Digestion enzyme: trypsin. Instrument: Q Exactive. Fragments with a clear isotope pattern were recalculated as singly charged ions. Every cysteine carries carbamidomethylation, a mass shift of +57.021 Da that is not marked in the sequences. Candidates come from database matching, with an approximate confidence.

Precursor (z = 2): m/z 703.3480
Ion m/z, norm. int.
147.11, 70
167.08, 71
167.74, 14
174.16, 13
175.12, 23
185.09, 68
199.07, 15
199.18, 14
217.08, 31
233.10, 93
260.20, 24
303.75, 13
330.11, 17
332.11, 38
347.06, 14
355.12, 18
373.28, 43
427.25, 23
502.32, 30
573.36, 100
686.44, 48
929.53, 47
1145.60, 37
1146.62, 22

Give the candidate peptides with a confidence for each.
- EMSEDQLAEIIK - 99%

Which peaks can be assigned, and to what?
  147.11 y1
  199.07 int SE-18
  217.08 int SE
  233.10 a2
  260.20 y2
  330.11 b3-18
  332.11 int SED
  373.28 y3
  427.25 int LAEI
  502.32 y4
  573.36 y5
  686.44 y6
  929.53 y8
  1145.60 y10